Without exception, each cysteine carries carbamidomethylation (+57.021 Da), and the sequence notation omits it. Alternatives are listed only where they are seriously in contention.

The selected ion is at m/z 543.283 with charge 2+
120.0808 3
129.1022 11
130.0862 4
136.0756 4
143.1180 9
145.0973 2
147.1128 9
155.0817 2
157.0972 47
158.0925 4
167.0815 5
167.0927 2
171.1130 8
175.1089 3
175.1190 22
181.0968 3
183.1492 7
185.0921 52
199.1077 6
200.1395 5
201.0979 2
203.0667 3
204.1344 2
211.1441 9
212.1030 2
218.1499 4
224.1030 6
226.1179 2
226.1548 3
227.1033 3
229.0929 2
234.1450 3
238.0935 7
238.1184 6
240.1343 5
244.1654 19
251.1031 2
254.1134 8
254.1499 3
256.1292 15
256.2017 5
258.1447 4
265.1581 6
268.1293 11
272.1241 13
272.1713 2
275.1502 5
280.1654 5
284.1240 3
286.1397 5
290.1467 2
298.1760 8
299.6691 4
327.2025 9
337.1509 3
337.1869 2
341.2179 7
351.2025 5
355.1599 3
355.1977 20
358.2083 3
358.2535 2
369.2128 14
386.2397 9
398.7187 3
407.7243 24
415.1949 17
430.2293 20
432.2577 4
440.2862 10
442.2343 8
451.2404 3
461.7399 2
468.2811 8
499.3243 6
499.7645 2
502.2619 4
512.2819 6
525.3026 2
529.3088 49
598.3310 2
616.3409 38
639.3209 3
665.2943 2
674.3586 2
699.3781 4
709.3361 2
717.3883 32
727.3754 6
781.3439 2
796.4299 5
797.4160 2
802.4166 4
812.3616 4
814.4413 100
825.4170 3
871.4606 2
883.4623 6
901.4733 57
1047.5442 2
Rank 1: SPSPTSPGSLR
Confidence: very strong, 99%
Explained intensity: 63%; Protein: Serine/threonine-protein kinase DCLK1 (DCLK1, O15075); Protein's organism: Homo sapiens; Precursor neutral mass: 1084.551 Da; Stretches of unproven order: G8-L10
Fragment annotation:
m/z 155.0817: PG internal
m/z 157.0972: a2
m/z 158.0925: y1-NH3
m/z 167.0815: b2-H2O
m/z 171.1130: PT-CO internal
m/z 175.1190: y1
m/z 181.0968: PT-H2O internal
m/z 185.0921: b2
m/z 199.1077: PT internal
m/z 240.1343: GSL-H2O internal
m/z 254.1134: b3-H2O
m/z 258.1447: GSL internal
m/z 265.1581: y5 2+
m/z 268.1293: SPT-H2O internal
m/z 272.1241: b3
m/z 286.1397: SPT internal
m/z 299.6691: y6-H2O 2+
m/z 355.1977: PGSL internal
m/z 358.2083: y3-NH3
m/z 398.7187: y8-H2O 2+
m/z 407.7243: y8 2+
m/z 432.2577: y4
m/z 442.2343: y9-H2O 2+
m/z 451.2404: y9 2+
m/z 499.7645: y10 2+
m/z 512.2819: y5-NH3
m/z 529.3088: y5
m/z 598.3310: y6-H2O
m/z 616.3409: y6
m/z 699.3781: y7-H2O
m/z 717.3883: y7
m/z 796.4299: y8-H2O
m/z 797.4160: y8-NH3
m/z 814.4413: y8
m/z 883.4623: y9-H2O
m/z 901.4733: y9

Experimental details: The biological source of the sample is Homo sapiens. Sample conditions: clinical group: histologically normal; time: fetal; material: brain; extract: basic reversed-phase peptide fractionation; method: basic reversed-phase fractionation, LTQ Orbitrap Elite; fraction: 12. The experiment used HCD for fragmentation.